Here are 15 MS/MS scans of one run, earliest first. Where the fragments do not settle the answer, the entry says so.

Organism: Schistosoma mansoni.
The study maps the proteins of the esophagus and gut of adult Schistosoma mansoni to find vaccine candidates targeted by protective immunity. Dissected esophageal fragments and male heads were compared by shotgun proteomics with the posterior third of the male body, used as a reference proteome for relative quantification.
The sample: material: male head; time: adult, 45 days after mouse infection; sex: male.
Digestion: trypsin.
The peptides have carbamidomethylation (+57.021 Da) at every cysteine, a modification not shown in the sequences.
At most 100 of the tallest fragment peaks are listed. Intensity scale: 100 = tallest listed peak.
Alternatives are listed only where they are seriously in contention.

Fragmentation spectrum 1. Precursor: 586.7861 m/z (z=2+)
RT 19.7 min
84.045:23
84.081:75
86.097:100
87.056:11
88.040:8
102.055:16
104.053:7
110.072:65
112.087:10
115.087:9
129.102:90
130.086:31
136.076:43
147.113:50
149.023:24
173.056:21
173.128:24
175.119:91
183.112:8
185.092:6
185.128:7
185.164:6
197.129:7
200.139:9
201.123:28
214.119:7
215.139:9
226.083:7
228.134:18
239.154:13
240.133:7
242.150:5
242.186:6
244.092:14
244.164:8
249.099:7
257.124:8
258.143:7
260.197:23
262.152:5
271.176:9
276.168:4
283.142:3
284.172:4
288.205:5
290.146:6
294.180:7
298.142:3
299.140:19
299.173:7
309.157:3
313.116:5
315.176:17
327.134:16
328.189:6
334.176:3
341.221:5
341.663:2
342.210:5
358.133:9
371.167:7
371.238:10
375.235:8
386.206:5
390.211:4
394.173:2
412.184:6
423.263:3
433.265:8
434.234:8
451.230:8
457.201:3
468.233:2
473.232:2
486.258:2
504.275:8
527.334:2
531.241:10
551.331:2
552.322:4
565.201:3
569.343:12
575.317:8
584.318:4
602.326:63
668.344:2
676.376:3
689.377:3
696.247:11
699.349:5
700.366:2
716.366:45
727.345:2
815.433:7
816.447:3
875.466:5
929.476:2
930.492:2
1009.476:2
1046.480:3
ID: N[Deamidated]GANVNPAGTTR 0.99
Mass error: -0.4 ppm | Intensity explained: 23% | Protein: Aha1_N domain-containing protein (G4V7D8) | Protein positions: 173-184 | Observed mass: 1171.558 Da
Ions assigned: 87.056: N immonium; 88.040: a1; 112.087: R-NH3 immonium; 173.056: b2; 175.119: y1; 226.083: b3-H2O; 244.092: b3; 276.168: y2; 358.133: b4; 434.234: y4; 457.201: b5; 584.318: y6-H2O; 602.326: y6; 699.349: y7-NH3; 716.366: y7; 815.433: y8; 929.476: y9

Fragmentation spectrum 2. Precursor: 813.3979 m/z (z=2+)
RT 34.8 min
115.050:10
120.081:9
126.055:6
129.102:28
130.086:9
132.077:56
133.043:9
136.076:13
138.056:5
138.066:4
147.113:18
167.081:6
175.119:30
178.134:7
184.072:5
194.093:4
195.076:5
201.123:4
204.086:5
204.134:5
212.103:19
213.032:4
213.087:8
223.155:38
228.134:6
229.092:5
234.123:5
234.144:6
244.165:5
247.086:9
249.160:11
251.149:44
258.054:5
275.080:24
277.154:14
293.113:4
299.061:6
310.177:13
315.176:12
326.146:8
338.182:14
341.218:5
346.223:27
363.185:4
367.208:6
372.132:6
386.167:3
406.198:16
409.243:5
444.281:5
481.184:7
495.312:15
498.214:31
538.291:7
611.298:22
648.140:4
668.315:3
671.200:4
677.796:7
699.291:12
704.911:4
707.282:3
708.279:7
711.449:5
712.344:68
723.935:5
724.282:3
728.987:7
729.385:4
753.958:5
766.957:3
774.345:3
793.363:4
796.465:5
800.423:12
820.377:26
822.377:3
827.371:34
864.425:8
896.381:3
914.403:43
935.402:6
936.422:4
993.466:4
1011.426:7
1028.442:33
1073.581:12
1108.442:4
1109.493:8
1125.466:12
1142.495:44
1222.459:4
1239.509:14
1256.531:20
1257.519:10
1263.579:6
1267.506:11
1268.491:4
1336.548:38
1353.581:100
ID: unassigned
Observed mass: 1624.781 Da

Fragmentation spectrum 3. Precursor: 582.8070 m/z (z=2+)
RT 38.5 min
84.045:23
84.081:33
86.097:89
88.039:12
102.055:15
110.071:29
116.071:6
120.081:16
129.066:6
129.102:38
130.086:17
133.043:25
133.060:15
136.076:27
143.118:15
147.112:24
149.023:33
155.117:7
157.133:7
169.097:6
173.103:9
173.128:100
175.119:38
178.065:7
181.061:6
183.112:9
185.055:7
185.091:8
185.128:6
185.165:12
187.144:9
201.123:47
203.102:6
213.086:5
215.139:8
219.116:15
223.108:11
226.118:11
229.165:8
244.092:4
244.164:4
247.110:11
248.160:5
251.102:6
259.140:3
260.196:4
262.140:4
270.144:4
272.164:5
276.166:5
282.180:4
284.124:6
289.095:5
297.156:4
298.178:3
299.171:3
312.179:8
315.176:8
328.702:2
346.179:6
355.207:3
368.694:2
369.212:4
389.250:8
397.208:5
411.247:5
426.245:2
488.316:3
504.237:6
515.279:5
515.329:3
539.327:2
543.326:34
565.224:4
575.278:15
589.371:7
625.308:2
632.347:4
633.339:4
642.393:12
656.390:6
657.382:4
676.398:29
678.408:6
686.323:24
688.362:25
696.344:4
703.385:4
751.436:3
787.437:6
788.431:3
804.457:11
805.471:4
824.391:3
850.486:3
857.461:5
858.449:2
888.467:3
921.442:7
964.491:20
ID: SLCQSTVITR 0.99
Mass error: +2.2 ppm | Intensity explained: 36% | Observed mass: 1163.599 Da
Ions assigned: 84.045: Q-NH3 immonium; 86.097: L/I immonium; 133.043: C(cam) immonium; 173.128: a2; 175.119: y1; 183.112: b2-H2O; 201.123: b2; 259.140: y2-NH3; 276.166: y2; 389.250: y3; 488.316: y4; 589.371: y5; 676.398: y6; 787.437: y7-NH3; 804.457: y7; 964.491: y8

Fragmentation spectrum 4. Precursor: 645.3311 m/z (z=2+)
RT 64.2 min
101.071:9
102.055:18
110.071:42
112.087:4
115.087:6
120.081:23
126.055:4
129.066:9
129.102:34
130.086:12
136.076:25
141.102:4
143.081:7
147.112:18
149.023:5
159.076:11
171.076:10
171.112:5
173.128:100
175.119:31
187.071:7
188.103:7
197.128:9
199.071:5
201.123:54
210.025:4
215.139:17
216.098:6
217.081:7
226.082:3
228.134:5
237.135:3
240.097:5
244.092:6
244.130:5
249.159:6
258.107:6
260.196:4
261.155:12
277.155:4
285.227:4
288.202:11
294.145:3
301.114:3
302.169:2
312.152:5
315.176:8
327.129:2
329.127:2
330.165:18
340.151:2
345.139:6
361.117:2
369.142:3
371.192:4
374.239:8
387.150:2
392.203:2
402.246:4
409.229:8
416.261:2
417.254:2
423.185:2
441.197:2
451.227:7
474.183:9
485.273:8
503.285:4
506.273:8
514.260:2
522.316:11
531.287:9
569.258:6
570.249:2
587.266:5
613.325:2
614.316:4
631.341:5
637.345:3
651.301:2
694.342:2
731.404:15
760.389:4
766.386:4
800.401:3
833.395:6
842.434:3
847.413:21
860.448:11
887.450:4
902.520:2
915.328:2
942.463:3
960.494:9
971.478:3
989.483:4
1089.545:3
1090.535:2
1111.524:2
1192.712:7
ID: no peptide assigned
Observed mass: 1288.648 Da

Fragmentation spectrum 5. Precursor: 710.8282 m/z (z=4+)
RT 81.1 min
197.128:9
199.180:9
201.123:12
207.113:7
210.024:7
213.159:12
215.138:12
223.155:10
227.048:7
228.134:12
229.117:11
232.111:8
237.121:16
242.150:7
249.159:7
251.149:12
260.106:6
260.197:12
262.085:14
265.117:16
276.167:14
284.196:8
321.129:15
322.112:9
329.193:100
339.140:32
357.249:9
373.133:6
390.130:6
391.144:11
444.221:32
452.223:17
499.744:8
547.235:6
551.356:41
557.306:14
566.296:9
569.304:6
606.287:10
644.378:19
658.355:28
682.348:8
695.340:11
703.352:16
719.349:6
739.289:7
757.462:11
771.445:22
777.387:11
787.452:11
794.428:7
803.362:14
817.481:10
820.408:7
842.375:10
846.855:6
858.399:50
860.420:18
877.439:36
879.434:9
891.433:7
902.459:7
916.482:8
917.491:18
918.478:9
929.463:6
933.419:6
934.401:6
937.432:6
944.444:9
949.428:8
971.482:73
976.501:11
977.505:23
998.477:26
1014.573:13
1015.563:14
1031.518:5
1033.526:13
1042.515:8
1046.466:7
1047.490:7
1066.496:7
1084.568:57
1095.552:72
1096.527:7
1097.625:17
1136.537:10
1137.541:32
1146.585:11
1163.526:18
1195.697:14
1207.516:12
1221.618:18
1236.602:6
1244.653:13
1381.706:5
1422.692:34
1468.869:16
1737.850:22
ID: TCSSDTISNHPCVHTEGSVITIN[Deamidated]GPR 0.90
Mass error: -1.0 ppm | Intensity explained: 19% | Observed mass: 2839.284 Da
Ions assigned: 262.085: b2; 329.193: y3; 444.221: y4; 557.306: y5; 658.355: y6; 682.348: y13-H2O 2+; 771.445: y7; 860.420: y24 3+; 929.463: y17-NH3 2+; 1014.573: y10; 1244.653: y12; 1381.706: y13; 1737.850: y16

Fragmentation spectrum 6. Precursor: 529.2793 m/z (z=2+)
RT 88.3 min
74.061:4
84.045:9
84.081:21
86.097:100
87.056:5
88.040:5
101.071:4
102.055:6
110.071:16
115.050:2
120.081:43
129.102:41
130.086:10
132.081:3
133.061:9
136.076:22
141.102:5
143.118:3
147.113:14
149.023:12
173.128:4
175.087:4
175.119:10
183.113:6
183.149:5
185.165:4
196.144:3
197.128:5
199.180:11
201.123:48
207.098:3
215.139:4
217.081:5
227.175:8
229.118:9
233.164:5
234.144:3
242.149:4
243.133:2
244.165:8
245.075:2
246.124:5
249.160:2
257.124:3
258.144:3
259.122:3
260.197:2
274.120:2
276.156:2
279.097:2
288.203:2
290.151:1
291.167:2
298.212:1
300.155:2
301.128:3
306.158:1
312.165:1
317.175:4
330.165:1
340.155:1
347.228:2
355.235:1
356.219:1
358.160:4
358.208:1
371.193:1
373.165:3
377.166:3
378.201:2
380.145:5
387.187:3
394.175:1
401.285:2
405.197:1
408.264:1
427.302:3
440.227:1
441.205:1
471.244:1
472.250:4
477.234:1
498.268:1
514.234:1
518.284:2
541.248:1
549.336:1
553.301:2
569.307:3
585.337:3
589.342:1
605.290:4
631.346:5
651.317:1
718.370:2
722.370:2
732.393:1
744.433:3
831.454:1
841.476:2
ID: SEPIDDILR 0.55
Observed mass: 1056.544 Da
Ions assigned: 84.045: E-H2O immonium; 86.097: L/I immonium; 88.040: D immonium; 102.055: E immonium; 175.119: y1; 217.081: b2; 288.203: y2; 401.285: y3; 631.346: y5; 744.433: y6; 841.476: y7

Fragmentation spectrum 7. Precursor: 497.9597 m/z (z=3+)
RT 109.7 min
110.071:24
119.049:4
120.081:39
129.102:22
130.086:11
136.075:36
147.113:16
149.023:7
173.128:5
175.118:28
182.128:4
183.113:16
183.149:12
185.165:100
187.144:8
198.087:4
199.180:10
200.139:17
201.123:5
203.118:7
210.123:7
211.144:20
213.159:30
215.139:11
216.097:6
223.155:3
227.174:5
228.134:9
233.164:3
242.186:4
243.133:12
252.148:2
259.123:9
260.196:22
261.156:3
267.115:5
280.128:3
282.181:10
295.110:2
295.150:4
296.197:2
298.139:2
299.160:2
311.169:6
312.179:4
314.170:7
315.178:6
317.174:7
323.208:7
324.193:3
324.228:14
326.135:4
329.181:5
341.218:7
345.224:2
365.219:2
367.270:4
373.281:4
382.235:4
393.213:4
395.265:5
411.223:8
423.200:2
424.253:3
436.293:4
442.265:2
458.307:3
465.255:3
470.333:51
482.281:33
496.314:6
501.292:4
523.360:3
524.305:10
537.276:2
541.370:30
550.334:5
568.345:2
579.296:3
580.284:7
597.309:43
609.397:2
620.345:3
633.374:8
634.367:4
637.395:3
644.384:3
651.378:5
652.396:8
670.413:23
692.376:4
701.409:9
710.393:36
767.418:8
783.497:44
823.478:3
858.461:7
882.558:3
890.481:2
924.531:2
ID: QVIINTLLN[Deamidated]GLHR 0.99
Mass error: +0.2 ppm | Intensity explained: 26% | Protein: glutamine--fructose-6-phosphate transaminase (isomerizing) (A0A3Q0KML9) | Protein positions: 17-29 | Observed mass: 1490.857 Da
Ions assigned: 110.071: H immonium; 175.118: y1; 200.139: a2; 210.123: b2-H2O; 228.134: b2; 295.150: y2-NH3; 299.160: y5 2+; 311.169: INT-H2O internal; 312.179: y2; 323.208: b3-H2O; 324.193: b3-NH3; 329.181: INT internal; 341.218: b3; 423.200: N[Deamidated]GLH internal; 436.293: b4-H2O; 442.265: IINT internal; 465.255: y4-NH3; 482.281: y4; 550.334: b5-H2O; 568.345: b5; 580.284: y5-NH3; 597.309: y5; 651.378: b6-H2O; 710.393: y6; 823.478: y7; 924.531: y8

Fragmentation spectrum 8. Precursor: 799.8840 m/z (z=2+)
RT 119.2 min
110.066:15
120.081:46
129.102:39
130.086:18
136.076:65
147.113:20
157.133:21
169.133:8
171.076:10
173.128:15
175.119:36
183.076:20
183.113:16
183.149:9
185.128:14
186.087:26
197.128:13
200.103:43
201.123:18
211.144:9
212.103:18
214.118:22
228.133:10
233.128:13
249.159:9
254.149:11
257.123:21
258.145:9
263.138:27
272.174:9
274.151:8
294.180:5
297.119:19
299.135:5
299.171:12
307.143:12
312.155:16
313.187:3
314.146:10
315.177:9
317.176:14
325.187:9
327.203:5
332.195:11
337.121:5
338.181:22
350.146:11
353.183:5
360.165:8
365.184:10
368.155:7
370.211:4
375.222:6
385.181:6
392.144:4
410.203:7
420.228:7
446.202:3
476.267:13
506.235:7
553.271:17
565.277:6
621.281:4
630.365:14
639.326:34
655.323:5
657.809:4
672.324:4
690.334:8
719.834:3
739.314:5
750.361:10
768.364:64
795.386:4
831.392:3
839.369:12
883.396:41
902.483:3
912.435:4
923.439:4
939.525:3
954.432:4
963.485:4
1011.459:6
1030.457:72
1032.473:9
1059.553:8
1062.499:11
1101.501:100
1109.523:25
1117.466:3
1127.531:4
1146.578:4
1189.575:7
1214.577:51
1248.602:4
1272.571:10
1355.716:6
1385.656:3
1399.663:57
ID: AQGQLAFDEYGRPF 0.99
Mass error: +0.6 ppm | Intensity explained: 52% | Protein: T-complex protein 1 subunit epsilon (G4VF75) | Protein positions: 8-21 | Observed mass: 1597.753 Da
Ions assigned: 120.081: F immonium; 136.076: Y immonium; 157.133: LA-CO internal; 183.076: b2-NH3; 185.128: LA internal; 186.087: QG internal; 200.103: b2; 257.123: b3; 263.138: y2; 299.171: GQL internal; 313.187: QLA internal; 314.146: QGQ internal; 332.195: LAF internal; 368.155: b4-NH3; 370.211: GQLA internal; 385.181: b4; 392.144: FDE internal; 476.267: y4; 506.235: EYGR internal; 639.326: y5; 750.361: y6-H2O; 768.364: y6; 831.392: b8; 883.396: y7; 1030.457: y8; 1101.501: y9; 1214.577: y10; 1399.663: y12

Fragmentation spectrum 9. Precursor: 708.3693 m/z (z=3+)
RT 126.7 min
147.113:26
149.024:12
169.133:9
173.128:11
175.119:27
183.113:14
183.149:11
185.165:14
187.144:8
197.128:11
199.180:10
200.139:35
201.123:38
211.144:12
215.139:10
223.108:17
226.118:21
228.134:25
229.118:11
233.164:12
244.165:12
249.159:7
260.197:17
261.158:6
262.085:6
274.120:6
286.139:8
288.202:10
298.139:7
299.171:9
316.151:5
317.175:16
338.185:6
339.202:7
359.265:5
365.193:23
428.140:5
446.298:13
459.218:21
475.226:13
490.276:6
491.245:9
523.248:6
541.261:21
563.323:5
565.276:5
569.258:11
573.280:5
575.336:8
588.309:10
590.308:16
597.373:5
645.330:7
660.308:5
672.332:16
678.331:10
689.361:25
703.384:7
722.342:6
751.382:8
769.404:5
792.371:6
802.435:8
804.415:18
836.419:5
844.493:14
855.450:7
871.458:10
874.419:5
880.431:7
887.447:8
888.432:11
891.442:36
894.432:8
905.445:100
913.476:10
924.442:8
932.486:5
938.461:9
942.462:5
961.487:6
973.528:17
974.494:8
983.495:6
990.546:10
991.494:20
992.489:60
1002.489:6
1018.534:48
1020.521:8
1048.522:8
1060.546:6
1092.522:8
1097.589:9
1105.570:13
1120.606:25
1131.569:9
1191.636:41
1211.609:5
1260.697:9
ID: INHPQLSDLLTSNDESVLK 0.99
Mass error: -2.1 ppm | Intensity explained: 40% | Observed mass: 2122.086 Da
Ions assigned: 147.113: y1; 200.139: a2; 215.139: y4-NH3 2+; 228.134: b2; 260.197: y2; 298.139: LSD-H2O internal; 316.151: LSD internal; 339.202: PQL internal; 359.265: y3; 365.193: b3; 446.298: y4; 541.261: PQLSD internal; 573.280: b5-NH3; 575.336: y5; 590.308: b5; 703.384: b6; 804.415: y7; 871.458: y16-NH3 2+; 874.419: y8-NH3; 887.447: b8-H2O; 888.432: b8-NH3; 891.442: y8; 905.445: b8; 992.489: y9; 1018.534: b9; 1105.570: y10

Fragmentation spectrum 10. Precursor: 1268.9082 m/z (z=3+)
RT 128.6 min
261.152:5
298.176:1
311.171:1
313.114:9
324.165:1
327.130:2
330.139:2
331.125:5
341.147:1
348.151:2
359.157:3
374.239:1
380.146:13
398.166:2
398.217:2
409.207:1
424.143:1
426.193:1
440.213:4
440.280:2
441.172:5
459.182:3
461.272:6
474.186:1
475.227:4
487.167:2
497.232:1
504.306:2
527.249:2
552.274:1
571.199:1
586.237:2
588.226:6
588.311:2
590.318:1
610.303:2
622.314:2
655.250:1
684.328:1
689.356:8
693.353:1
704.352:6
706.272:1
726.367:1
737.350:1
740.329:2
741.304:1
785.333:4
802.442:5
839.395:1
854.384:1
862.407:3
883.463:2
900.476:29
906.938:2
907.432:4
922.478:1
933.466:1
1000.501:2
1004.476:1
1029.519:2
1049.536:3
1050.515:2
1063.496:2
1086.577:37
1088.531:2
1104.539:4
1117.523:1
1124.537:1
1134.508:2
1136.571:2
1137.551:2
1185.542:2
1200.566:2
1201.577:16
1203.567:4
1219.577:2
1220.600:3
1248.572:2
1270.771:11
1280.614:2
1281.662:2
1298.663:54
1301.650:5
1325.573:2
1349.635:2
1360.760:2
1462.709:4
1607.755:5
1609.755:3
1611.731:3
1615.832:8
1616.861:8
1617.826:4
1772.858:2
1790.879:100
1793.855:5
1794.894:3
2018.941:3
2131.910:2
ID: NDTQEPLSEAEVSHVSSCINGSYVN[Deamidated]GEPVNESINK 0.85
Mass error: -1.1 ppm | Intensity explained: 23% | Protein: Ovule protein (G4V6T7) | Protein positions: 192-226 | Observed mass: 3803.703 Da
Ions assigned: 261.152: y2; 298.176: PLS internal; 311.171: PVN internal; 313.114: b3-H2O; 324.165: VSH internal; 331.125: b3; 341.147: TQE-H2O internal; 359.157: TQE internal; 374.239: y3; 440.213: EPVN internal; 441.172: b4-H2O; 459.182: b4; 461.272: y4; 474.186: DTQE internal; 527.249: PVNES internal; 571.199: b5-NH3; 588.226: b5; 590.318: y5; 704.352: y6; 883.463: y8-NH3; 900.476: y8; 1029.519: y9; 1201.577: y11; 1607.755: y15

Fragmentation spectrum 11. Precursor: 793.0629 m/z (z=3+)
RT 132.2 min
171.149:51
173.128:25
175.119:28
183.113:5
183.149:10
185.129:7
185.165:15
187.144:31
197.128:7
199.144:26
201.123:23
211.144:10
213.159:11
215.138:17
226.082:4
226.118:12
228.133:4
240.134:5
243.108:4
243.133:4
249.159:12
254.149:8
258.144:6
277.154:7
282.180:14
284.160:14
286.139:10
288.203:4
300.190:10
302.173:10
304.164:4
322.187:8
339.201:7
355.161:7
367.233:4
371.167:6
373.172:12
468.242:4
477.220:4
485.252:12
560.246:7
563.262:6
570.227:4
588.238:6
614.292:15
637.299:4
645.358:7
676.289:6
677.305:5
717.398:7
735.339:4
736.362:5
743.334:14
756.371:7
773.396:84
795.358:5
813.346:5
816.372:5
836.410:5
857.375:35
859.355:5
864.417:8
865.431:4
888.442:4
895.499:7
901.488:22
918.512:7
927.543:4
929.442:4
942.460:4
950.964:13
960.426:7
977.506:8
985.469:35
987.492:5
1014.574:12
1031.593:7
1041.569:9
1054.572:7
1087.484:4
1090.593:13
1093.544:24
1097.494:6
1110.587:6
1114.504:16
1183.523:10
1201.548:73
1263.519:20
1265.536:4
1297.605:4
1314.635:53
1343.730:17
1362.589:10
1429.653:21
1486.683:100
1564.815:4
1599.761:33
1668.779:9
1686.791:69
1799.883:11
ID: DSFTHPQFSTDVLKPLQMER as its M+1 isotope 0.99
Intensity explained: 16% | Protein: ATP-binding cassette, sub-family E (Oabp),member, putative (A0A3Q0KKN9) | Protein positions: 439-458 | Observed mass: 2376.167 Da (M+1 peak)
Ions assigned: 175.119: y1; 304.164: y2; 560.246: a5; 563.262: y4; 570.227: b5-H2O; 588.238: b5; 756.371: y6-NH3; 773.396: y6; 795.358: b7-H2O; 813.346: b7; 901.488: y7; 960.426: b8; 1014.574: y8; 1263.519: b11; 1362.589: b12

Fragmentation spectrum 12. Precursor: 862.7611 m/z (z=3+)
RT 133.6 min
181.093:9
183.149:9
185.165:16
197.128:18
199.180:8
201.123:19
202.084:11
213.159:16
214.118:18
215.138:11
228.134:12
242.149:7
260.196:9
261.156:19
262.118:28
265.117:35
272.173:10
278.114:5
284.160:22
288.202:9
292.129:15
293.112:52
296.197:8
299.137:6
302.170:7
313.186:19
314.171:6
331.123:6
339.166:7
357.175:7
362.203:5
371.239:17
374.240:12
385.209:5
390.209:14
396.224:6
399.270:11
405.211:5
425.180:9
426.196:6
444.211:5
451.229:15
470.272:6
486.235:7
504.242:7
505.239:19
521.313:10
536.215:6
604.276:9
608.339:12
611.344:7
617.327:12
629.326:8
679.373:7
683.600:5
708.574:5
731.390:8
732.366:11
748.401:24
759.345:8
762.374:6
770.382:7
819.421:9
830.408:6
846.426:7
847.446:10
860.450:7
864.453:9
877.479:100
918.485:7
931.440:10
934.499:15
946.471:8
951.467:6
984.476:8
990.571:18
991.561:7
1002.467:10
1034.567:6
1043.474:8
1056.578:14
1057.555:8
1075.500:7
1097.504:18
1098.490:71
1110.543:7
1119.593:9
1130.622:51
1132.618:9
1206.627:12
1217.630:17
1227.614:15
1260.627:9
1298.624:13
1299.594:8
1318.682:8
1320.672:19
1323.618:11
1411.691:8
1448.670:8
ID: FNYQLITSN[Deamidated]GETSPVSVHSYTLK 0.85
Mass error: -1.3 ppm | Intensity explained: 14% | Observed mass: 2585.261 Da
Ions assigned: 260.196: y2; 262.118: b2; 425.180: b3; 536.215: b4-NH3; 611.344: y5; 748.401: y6; 762.374: b6-NH3; 934.499: y8; 1130.622: y10; 1217.630: y11; 1318.682: y12

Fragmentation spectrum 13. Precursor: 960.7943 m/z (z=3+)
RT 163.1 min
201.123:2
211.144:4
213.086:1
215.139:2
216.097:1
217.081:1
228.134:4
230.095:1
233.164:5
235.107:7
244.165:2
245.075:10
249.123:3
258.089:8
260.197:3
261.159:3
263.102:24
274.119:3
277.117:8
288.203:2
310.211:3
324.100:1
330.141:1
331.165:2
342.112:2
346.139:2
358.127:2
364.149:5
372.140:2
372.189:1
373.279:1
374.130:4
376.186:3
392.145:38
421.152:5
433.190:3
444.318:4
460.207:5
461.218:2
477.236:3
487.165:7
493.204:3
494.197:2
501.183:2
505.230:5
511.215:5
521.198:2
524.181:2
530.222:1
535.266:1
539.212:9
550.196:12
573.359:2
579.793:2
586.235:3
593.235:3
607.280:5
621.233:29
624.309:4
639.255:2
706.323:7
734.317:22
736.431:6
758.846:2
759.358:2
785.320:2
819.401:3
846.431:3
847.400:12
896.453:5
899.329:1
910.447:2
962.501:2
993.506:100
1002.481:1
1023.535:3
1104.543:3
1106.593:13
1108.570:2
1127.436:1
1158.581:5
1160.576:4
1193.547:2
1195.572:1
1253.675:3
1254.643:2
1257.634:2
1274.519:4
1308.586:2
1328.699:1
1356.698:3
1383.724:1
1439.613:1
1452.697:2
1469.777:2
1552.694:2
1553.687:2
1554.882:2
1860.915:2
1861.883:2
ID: no reliable match
Observed mass: 2879.361 Da

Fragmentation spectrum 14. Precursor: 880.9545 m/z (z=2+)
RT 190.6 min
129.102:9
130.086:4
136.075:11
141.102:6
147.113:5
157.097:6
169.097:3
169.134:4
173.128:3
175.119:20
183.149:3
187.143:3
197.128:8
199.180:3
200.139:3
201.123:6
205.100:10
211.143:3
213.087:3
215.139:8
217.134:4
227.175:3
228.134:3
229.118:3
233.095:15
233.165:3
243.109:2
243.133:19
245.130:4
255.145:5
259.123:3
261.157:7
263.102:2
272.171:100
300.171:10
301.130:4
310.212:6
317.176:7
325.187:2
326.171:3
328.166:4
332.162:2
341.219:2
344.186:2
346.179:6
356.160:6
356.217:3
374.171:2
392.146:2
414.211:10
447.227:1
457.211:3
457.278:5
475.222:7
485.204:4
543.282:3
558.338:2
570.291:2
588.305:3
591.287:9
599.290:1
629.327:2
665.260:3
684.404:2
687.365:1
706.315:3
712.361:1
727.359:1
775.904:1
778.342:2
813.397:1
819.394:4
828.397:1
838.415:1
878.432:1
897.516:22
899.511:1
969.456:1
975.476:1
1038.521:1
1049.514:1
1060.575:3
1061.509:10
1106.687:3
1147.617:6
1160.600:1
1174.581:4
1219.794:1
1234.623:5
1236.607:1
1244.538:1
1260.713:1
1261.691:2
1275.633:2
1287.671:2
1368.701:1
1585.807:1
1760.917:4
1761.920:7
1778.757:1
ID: LWNLPVIFICEN[Deamidated]NK 0.60
Observed mass: 1759.894 Da
Ions assigned: 129.102: y1-H2O; 130.086: y1-NH3; 147.113: y1; 261.157: y2; 272.171: a2; 300.171: b2; 310.212: LPV internal; 325.187: NLP internal; 414.211: b3; 665.260: y5; 778.342: y6; 1234.623: y10; 1368.701: b11-NH3; 1760.917: precursor; 1761.920: precursor isotope

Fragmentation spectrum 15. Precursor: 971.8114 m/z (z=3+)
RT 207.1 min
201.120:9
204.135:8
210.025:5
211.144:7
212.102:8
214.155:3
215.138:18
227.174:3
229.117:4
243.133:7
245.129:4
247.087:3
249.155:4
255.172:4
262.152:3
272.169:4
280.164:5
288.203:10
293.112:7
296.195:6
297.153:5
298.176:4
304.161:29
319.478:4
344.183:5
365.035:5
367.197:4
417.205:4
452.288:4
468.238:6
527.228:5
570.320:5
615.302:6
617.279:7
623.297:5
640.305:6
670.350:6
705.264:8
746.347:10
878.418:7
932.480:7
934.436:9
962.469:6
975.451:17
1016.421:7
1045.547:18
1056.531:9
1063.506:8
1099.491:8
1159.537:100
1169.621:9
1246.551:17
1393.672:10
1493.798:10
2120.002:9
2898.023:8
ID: TIEFSPLEQFM[Oxidation]ITLSPSPNFPTDER as its M+1 isotope 0.90
Intensity explained: 50% | Protein: Eukaryotic translation initiation factor 3 subunit B (A0A3Q0KGE3) | Protein positions: 225-249 | Observed mass: 2912.412 Da (M+1 peak)
Ions assigned: 211.144: PL internal; 212.102: PN internal; 215.138: b2; 243.133: IE internal; 245.129: FP internal; 280.164: SPL-H2O internal; 298.176: SPL internal; 304.161: y2; 344.183: b3; 617.279: y5; 640.305: PSPNFP internal; 746.347: y6-H2O; 934.436: y16 2+; 975.451: y8; 1159.537: y10; 1246.551: y11